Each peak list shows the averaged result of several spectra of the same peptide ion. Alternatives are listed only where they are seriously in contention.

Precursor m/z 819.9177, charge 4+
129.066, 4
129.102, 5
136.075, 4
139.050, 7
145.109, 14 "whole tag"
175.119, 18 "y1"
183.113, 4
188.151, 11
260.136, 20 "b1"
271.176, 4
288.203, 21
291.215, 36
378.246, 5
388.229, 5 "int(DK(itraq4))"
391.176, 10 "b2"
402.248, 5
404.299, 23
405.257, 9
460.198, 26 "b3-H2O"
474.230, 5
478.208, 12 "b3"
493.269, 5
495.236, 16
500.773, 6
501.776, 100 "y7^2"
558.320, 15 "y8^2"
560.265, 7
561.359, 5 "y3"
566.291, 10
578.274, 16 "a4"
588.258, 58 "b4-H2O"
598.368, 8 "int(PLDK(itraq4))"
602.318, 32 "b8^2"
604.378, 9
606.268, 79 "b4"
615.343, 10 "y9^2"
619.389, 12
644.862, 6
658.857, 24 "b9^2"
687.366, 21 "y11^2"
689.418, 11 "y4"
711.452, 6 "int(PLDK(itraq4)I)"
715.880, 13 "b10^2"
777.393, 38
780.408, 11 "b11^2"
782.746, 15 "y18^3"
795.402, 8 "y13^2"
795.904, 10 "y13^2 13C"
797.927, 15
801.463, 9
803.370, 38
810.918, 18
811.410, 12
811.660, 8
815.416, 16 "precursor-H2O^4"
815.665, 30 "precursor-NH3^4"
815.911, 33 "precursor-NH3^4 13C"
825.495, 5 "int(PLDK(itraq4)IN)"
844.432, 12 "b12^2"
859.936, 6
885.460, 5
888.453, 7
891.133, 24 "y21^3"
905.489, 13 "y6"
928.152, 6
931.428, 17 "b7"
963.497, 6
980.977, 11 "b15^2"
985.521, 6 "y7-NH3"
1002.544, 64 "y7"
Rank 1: (itraq4)-DMSQPLDK(itraq4)INEQSEGSNLPSEQNK(itraq4)R 99%
Mods: an iTRAQ 4-plex tag on the N-terminus, an iTRAQ 4-plex tag on K8 and an iTRAQ 4-plex tag on K24
Bonds covered: 19 of 24

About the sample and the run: Sample source (organism): Plasmodium falciparum. The fragmentation method was HCD.